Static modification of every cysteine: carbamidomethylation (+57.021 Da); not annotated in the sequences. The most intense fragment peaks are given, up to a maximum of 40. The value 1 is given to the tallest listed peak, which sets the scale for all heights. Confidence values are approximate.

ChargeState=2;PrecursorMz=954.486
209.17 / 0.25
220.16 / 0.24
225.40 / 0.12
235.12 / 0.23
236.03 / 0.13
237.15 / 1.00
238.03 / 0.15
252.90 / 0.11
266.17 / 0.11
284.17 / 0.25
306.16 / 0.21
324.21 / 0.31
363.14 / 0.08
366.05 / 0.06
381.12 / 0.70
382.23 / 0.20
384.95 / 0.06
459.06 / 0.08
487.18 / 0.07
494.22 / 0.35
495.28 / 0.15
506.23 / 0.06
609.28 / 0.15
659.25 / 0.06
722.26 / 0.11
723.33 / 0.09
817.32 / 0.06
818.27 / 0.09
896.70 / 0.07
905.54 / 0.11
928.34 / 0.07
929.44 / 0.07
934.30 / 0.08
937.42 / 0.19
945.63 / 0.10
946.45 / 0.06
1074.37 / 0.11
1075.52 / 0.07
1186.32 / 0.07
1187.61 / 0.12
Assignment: VHSYTNDQQILDLPHK (99%)
Formula: C84H130N24O27
Calculated mass: 1906.9537 Da
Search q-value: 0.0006
Protein match: Glyceraldehyde-3-phosphate dehydrogenase 1 (gapA, P09124)
Position in protein: 178-193
Order taken from the database: V1-H2, T5-D7, Q8-I10, H15-K16
Identified fragments: a2 (209.17), b2 (237.15), y2-18 (266.17), y2 (284.17), b3-18 (306.16), b3 (324.21), y3-18 (363.14), y3 (381.12), y3 isotope (382.23), a4 (459.06), b4 (487.18), y4 (494.22), y4 isotope (495.28), y5 (609.28), y6 (722.26), b7 (817.32), b8-17 (928.34), precursor-18^2+ (945.63), b10 (1186.32)

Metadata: Source organism: Bacillus subtilis subsp. subtilis NCIB 3610 = ATCC 6051 = DSM 10. Recorded for this sample: strain: NCIB 3610; material: pellicle biofilm cells; time: 28 h. The proteins were cleaved with trypsin. Fragmentation | HCD. Fragments were measured at unit resolution, so match them within 0.5 m/z.